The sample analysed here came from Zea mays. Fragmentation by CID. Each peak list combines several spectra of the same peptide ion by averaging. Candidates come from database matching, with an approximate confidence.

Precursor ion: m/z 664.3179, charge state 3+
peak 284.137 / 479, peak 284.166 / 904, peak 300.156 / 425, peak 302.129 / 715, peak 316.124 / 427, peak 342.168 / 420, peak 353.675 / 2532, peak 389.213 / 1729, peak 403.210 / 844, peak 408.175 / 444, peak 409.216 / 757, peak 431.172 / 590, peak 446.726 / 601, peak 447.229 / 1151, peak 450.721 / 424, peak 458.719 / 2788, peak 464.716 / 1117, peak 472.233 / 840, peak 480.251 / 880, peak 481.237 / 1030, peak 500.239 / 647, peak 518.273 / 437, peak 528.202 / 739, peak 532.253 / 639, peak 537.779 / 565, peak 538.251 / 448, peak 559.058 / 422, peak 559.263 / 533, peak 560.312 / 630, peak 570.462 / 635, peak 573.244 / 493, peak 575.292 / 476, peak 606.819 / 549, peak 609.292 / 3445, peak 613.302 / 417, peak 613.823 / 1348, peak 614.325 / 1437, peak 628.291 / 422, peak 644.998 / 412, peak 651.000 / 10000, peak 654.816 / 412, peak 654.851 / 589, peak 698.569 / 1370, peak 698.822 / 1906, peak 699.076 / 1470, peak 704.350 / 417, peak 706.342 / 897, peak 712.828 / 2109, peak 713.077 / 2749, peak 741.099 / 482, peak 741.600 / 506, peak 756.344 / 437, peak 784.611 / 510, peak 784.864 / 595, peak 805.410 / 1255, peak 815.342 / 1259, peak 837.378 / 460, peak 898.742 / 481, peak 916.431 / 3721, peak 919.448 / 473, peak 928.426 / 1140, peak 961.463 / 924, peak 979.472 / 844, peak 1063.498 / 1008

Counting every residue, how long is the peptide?
Its length is 17 residues.

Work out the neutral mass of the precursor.
1989.932 Da; that is (m/z − 1.00728) times 3.

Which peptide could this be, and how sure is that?
SDVEAAQNLFPDWELEK
Confidence: firm, 99%

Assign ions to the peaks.
y(7) (916.431); y(7) 2+ (458.719); b(8) (815.342); b(9) (928.426); y(8) (1063.498); b(3) (302.129); y(8) 2+ (532.253); b(4) (431.172); b(6) (573.244); y(4) (518.273); y(5) (704.350)

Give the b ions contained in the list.
b3, b4, b6, b8 and b9.